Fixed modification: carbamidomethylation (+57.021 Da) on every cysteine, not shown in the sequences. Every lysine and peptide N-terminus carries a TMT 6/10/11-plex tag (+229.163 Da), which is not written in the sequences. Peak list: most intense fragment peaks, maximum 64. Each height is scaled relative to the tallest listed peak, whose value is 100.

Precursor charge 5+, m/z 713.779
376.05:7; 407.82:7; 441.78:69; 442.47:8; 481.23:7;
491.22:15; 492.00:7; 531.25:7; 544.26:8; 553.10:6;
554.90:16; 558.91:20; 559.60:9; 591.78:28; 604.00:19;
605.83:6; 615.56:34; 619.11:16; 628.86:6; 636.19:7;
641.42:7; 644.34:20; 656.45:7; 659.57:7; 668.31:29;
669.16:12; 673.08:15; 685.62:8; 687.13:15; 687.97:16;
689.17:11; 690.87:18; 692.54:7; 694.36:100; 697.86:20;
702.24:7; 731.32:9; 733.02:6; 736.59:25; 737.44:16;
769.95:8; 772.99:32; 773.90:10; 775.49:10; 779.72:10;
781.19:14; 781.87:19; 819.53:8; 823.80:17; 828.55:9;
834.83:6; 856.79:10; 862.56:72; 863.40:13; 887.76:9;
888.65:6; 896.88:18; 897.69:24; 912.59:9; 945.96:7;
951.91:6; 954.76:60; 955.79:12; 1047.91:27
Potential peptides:
- LKIS(+79.97)PEQHWDFTAEDLKDLGEIGR, 99%
Chemical formula: C149[13C]12H254N36[15N]3O49P
Monoisotopic mass: 3563.8634 Da
Bond coverage: 12 of 23
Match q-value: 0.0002
Source protein: Dual specificity mitogen-activated protein kinase kinase 4 (Map2k4, P47809)
Protein positions: 85-108
Taxon: Mus musculus
Measured neutral mass: 3563.859 Da
Residues the ladder does not order: L1-S4, P5-E6, Q7-H8, A13-E14, K17-D18, G20-R24
Peak annotations: 441.78 b4-98^2, 531.25 y5, 554.90 b6-98^2, 558.91 y8^2, 604.00 b6^2, 615.56 y9^2, 619.11 b7-98^2, 644.34 y6, 673.08 y10^2, 694.36 precursor-98^5, 736.59 b8^2, 772.99 y12^2, 823.80 y13^2, 862.56 y20^3, 896.88 y14^2, 954.76 y15^2, 1047.91 y16^2

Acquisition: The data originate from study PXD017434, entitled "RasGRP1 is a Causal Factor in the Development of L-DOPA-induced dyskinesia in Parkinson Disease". The biological material was derived from Mus musculus. Striatum lysed in RIPA, acetone precipitated, reduced/alkylated, trypsin digested, TMT labelled and pooled; phosphopeptides enriched with Fe-NTA; nanoLC on PepMap C18 (240 min gradient), Orbitrap Fusion SPS-MS3. Recorded for this sample: material: striatum; treatment: L-DOPA; extract: phosphopeptide enrichment (Fe-NTA). The proteins were cleaved with trypsin. Data were collected with CID fragmentation on Orbitrap Fusion. The fragment scans are low resolution (about ±0.5 m/z).